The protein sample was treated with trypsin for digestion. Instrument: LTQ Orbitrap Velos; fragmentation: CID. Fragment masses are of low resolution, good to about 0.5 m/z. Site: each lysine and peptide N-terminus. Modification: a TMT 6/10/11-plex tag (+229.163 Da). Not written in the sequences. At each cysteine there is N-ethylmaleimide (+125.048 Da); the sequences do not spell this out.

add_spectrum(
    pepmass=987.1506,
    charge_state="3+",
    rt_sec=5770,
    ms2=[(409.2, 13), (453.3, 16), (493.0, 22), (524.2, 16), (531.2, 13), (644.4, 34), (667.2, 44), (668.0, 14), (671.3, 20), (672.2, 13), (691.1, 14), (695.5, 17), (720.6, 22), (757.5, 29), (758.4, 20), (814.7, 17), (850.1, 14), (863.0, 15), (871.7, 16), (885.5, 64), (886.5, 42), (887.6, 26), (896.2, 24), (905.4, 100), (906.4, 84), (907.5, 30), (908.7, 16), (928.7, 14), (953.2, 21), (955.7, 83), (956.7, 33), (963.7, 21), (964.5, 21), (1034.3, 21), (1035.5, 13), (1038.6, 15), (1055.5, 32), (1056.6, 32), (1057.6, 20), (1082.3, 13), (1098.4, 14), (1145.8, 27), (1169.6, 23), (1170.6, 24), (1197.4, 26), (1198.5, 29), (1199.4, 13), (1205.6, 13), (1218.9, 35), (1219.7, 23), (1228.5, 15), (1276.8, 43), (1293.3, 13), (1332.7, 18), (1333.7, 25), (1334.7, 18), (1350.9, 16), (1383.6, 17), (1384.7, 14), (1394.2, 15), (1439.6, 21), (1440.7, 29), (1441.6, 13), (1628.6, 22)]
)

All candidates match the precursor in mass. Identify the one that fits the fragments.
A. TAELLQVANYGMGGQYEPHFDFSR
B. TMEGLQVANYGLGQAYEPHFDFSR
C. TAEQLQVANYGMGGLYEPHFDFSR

(A)
For the b and y ions, the match counts are 20 for A, 9 for B and 9 for C.

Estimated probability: 99%
Annotation: [(409.2, "y3"), (453.3, "y7^2"), (524.2, "y4"), (531.2, "b3"), (644.4, "b4"), (671.3, "y5"), (720.6, "y12^2"), (757.5, "b5"), (814.7, "y14^2"), (885.5, "b6"), (886.5, "b6+i"), (896.2, "y15^2"), (905.4, "y7"), (953.2, "y16^2"), (963.7, "b16^2"), (1034.3, "y8"), (1035.5, "y8+i"), (1055.5, "b8"), (1169.6, "b9"), (1197.4, "y9"), (1218.9, "b20^2"), (1332.7, "b10"), (1439.6, "y12")]